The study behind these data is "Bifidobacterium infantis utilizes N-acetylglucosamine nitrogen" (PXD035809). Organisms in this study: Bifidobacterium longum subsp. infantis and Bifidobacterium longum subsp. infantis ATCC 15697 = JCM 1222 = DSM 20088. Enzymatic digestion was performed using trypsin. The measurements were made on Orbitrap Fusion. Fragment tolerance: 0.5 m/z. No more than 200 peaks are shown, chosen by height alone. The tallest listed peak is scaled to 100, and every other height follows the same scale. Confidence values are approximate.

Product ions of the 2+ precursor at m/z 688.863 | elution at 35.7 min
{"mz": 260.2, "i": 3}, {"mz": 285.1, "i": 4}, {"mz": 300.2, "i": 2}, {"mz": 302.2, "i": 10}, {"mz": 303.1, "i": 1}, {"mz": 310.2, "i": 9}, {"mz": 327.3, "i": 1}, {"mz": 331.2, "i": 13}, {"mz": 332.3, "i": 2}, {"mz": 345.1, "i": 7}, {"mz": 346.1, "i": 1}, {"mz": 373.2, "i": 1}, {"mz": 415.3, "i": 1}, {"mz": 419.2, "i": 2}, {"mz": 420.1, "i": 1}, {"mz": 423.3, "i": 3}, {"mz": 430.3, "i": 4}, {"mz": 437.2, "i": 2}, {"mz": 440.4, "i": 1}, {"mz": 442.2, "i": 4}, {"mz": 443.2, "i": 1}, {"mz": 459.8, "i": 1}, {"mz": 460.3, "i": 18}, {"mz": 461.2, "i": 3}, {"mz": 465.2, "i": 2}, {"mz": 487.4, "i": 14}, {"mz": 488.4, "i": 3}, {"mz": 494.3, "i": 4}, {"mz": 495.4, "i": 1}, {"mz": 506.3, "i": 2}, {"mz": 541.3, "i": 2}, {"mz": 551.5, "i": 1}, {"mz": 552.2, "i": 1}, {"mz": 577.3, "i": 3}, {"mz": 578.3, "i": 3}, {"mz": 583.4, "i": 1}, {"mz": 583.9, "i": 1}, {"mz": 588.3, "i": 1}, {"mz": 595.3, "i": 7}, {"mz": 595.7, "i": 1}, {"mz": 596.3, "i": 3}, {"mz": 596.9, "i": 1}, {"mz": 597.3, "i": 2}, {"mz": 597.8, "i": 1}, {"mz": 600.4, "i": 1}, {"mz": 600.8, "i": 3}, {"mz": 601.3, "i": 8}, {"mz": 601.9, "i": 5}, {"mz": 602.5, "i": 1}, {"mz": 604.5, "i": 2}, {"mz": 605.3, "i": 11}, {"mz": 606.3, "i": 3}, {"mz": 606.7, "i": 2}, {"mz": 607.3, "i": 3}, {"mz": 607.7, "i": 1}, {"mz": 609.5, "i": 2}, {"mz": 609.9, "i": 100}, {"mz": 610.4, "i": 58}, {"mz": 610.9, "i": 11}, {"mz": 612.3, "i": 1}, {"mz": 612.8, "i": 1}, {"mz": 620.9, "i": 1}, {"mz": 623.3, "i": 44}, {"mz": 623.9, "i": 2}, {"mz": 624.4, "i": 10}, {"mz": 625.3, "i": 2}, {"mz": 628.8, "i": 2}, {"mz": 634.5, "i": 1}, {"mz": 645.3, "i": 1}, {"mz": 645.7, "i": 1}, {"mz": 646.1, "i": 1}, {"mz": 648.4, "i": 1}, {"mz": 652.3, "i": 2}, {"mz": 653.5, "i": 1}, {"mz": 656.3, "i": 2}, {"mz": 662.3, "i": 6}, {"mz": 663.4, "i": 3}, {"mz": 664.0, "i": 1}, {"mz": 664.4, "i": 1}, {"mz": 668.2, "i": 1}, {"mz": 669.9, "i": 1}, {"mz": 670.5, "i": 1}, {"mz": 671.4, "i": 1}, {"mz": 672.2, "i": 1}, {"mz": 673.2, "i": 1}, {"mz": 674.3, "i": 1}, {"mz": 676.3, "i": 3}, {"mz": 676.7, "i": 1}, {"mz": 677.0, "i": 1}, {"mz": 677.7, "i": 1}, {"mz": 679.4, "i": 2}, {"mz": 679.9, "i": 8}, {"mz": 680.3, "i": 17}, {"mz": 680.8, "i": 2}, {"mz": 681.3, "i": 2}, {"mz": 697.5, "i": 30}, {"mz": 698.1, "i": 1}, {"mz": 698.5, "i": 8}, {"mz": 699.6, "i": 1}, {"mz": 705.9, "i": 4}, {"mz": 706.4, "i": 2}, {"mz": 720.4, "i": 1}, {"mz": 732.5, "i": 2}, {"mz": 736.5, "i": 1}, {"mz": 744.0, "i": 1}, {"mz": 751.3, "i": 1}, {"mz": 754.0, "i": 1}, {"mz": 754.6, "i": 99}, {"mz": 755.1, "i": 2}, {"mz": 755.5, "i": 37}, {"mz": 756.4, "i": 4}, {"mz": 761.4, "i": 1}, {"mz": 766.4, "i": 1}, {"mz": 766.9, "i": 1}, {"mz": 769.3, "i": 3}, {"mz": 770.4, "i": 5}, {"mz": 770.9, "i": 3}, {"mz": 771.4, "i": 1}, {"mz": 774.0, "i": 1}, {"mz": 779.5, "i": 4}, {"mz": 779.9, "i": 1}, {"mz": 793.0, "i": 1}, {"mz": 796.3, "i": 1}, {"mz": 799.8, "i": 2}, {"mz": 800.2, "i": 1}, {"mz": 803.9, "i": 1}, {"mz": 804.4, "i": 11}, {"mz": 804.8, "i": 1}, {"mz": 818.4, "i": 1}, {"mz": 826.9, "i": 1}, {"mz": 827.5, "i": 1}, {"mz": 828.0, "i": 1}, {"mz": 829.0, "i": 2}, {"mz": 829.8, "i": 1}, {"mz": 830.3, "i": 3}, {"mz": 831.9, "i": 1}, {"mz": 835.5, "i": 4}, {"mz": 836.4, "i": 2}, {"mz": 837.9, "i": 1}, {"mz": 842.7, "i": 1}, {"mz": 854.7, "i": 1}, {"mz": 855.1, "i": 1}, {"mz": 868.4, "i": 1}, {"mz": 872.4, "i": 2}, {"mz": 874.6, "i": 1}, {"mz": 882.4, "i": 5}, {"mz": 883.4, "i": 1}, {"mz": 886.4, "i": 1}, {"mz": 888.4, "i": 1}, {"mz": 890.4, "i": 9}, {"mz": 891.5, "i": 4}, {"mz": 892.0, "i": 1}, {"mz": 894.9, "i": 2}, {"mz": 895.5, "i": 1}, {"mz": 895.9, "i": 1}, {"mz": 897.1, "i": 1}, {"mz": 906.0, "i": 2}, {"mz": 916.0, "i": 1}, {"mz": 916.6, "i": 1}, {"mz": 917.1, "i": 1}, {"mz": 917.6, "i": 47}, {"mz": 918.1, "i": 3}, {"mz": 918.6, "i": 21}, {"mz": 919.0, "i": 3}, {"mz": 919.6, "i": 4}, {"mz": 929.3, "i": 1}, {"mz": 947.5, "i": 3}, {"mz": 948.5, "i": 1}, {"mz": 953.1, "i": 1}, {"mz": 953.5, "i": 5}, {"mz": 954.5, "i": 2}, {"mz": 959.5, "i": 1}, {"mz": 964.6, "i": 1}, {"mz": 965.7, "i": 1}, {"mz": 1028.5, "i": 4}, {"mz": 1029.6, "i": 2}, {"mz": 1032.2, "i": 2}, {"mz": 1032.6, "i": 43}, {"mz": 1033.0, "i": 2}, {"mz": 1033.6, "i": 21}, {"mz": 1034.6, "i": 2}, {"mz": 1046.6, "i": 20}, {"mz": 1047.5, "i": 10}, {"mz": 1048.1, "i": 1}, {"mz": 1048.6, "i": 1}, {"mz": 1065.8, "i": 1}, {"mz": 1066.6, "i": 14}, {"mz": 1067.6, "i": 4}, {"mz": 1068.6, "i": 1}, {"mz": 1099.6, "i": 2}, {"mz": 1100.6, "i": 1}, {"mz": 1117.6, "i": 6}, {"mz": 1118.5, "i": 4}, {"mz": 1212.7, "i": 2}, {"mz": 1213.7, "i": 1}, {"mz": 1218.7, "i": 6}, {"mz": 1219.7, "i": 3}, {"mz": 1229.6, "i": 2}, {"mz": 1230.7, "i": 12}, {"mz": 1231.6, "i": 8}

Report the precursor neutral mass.
It is 1375.711 Da, since (m/z − 1.00728) × 2 gives that value.

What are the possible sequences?
#1 SAWDYGPLGVALK (confidence 0.99)

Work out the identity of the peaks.
y2 (260.2); y3 (331.2); b3 (345.1); y4 (430.3); b4-H2O (442.2); b4-H2O isotope (443.2); b4 (460.3); b4 isotope (461.2); y5 (487.4); y5 isotope (488.4); a5 (595.3); b5-H2O (605.3); y11^2+ (609.9); b5 (623.3); b6-H2O (662.3); b6-H2O isotope (663.4); p-H2O^2+ (679.9); b6 (680.3); y7 (697.5); y8 (754.6); b8 (890.4); b8 isotope (891.5); y9 (917.6); b9 (947.5); b9 isotope (948.5); b10-H2O (1028.5); b10-H2O isotope (1029.6); y10 (1032.6); b10 (1046.6); b10 isotope (1047.5); b11 (1117.6); b11 isotope (1118.5); b12-H2O (1212.7); b12-H2O isotope (1213.7); y11 (1218.7); y11 isotope (1219.7); b12 (1230.7); b12 isotope (1231.6)

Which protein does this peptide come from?
Glycine--tRNA ligase (glyQS, Q8G7W9, Bifidobacterium longum), residues 31 to 43.

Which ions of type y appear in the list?
y2, y3, y4, y5, y7, y8, y9, y10 and y11.

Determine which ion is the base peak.
You are looking at y11^2+ at m/z 609.9, which corresponds to the last 11 residues (WDYGPLGVALK), charge 2+.